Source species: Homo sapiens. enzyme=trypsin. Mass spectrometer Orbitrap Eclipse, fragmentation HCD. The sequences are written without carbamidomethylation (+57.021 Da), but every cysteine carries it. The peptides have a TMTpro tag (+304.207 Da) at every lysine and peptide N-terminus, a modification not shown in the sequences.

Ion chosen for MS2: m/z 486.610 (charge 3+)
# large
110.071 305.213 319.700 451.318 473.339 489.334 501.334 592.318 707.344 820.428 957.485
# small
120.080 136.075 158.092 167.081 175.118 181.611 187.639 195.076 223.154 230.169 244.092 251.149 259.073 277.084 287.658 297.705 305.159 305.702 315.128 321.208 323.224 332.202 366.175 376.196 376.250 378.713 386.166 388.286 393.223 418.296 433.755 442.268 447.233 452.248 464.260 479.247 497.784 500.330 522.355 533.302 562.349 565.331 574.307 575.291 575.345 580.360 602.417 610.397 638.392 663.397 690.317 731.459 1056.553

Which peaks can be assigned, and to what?
- y1, 175.118
- y3, 393.223
- y4, 464.260
- y5, 592.318
- y6, 707.344
- y7, 820.428
- y8, 957.485
- y8^2, 479.247
- y9, 1056.553
- b2, 501.334
- b3, 638.392
- b3^2, 319.700
- b5^2, 433.755
- b6^2, 497.784
- b7^2, 533.302
- y1-NH3, 158.092
- y2-NH3, 305.159
- y3-NH3, 376.196
- y4-NH3, 447.233
- y5-NH3, 575.291
- y6-NH3, 690.317
- a2, 473.339
- a3, 610.397
- int. HL-CO, 223.154
- int. DQ, 244.092
- int. HL, 251.149
- int. DQA, 315.128
- int. HLD, 366.175
- int. DQAA, 386.166
- imm. H, 110.071
- imm. F, 120.080
- cleaved tag, 305.213

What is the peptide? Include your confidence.
PVHLDQAAFR (99%)